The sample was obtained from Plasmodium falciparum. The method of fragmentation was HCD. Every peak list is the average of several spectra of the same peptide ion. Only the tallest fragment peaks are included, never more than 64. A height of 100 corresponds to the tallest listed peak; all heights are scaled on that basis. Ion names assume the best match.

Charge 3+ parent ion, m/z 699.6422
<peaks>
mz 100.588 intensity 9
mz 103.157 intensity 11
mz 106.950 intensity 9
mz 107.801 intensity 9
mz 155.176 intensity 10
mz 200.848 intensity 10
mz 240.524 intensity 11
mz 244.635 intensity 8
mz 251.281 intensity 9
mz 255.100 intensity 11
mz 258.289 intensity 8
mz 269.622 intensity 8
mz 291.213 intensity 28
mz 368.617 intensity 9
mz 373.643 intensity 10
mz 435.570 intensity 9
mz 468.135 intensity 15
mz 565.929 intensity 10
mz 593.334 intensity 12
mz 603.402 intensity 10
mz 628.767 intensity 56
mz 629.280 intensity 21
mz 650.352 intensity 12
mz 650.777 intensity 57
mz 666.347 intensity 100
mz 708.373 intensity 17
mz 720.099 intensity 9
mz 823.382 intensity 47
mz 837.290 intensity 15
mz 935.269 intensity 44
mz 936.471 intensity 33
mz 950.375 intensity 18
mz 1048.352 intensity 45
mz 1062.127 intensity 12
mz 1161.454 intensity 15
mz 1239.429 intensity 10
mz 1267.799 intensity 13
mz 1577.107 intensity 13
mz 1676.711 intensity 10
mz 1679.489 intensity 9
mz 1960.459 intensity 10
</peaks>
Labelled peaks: 823.382: y6; 1048.352: b7; 935.269: b6; 936.471: y7; 291.213: y1; 950.375: b7-H3PO4; 837.290: b6-H3PO4; 593.334: y4
Assignment: [iTRAQ4plex]-NM[Oxidation]C[Carbamidomethyl]S[Phospho]SDIILDDTNSK[iTRAQ4plex]
P(correct): 75%
Runners-up: [iTRAQ4plex]-NM[Oxidation]C[Carbamidomethyl]SS[Phospho]DIILDDTNSK[iTRAQ4plex] (25%)
Positional isomers that this scan does not fully resolve.